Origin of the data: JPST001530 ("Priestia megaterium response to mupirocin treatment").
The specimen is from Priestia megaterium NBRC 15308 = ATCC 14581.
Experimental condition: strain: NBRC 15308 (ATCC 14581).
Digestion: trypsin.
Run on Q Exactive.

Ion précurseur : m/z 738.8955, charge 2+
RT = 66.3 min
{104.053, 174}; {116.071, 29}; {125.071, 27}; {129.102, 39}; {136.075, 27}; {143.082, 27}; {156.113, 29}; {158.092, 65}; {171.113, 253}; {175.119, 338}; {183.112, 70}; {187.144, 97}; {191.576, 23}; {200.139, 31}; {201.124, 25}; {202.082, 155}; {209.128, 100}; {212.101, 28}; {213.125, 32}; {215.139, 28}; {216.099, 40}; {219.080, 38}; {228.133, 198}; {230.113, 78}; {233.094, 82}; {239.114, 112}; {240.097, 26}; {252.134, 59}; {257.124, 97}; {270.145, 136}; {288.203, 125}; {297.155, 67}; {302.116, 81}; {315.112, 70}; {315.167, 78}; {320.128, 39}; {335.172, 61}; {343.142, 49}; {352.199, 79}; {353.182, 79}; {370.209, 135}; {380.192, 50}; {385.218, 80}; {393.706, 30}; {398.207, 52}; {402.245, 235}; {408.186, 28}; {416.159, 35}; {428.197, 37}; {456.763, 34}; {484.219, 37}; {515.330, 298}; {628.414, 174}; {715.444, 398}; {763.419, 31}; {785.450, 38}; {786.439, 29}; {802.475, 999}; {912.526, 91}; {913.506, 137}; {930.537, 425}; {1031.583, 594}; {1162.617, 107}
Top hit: LGGSMTQSSILNIR, secure
Mods: none
Theoretical neutral mass: 1475.7766 Da
Error: -0.1 ppm
Matched intensity: 77%
Peak identities: 175.119 -> y1 +R | 288.203 -> y2 +I | 402.245 -> y3 +N | 515.330 -> y4 +L | 628.414 -> y5 +I | 715.444 -> y6 +S | 802.475 -> y7 +S | 930.537 -> y8 +Q | 1031.583 -> y9 +T | 1162.617 -> y10 +M | 171.113 -> b2 +LG | 228.133 -> b3 +G | 315.167 -> b4 +S | 158.092 -> y1-NH3 | 385.218 -> y3-NH3 | 785.450 -> y7-NH3 | 912.526 -> y8-H2O | 913.506 -> y8-NH3 | 456.763 -> y8-H2O++ | 297.155 -> b4-H2O | 428.197 -> b5-H2O | 200.139 -> a3 | 183.112 -> internal SI-H2O | 201.124 -> internal SI | 202.082 -> internal GGS | 212.101 -> internal TQ-H2O | 216.099 -> internal QS | 219.080 -> internal SM | 230.113 -> internal TQ | 233.094 -> internal MT | 302.116 -> internal SMT-H2O | 320.128 -> internal SMT | 104.053 -> imm M